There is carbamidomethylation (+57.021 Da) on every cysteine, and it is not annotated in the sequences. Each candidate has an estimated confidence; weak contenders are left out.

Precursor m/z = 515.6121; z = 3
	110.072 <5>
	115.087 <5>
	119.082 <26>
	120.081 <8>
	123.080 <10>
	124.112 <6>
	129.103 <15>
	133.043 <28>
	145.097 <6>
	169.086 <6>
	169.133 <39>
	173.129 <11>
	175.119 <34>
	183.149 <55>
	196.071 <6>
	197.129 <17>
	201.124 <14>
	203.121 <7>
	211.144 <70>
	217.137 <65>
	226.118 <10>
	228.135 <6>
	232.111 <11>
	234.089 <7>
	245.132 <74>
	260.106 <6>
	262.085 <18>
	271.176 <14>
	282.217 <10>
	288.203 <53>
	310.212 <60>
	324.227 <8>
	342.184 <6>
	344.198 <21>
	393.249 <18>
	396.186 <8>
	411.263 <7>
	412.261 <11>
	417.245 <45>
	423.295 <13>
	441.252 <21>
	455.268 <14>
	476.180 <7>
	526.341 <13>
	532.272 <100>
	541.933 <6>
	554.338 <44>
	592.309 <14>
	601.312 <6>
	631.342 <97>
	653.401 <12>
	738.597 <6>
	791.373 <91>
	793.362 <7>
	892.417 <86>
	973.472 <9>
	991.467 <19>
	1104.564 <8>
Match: IMVPLVTCVDELR
Estimated confidence: 99%
Alternatives: n/a
Mods: only the fixed ones
Share of listed intensity explained: 83%
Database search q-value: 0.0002
Protein: Phosphoenolpyruvate-protein phosphotransferase (ptsP, B0MJA7)
Location: 386-398
Species: Anaerostipes caccae
Stretches of unproven order: I1-M2
Peaks accounted for: Imm-C(cam) at 133.04, internal VP-CO at 169.13, internal VT-CO at 173.13, y1 at 175.12, internal PL-CO at 183.15, internal VP at 197.13, internal VT at 201.12, internal PL at 211.14, a2 at 217.14, internal CV-CO at 232.11, internal TC-CO at 234.09, b2 at 245.13, internal CV at 260.11, internal TC at 262.09, y2-NH3 at 271.18, y2 at 288.20, internal VPL at 310.21, b3 at 344.20, y6²⁺ at 396.19, y3 at 417.25, b4 at 441.25, internal TCVD at 476.18, a5 at 526.34, y4 at 532.27, b5 at 554.34, y10-H2O²⁺ at 592.31, y10²⁺ at 601.31, y5 at 631.34, b6 at 653.40, y6 at 791.37, y7 at 892.42, y8-H2O at 973.47, y9 at 1104.56

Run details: The study covers Anaerostipes caccae and Pseudoramibacter alactolyticus. Digest: trypsin. MS2 spectra: HCD, acquired on Q Exactive.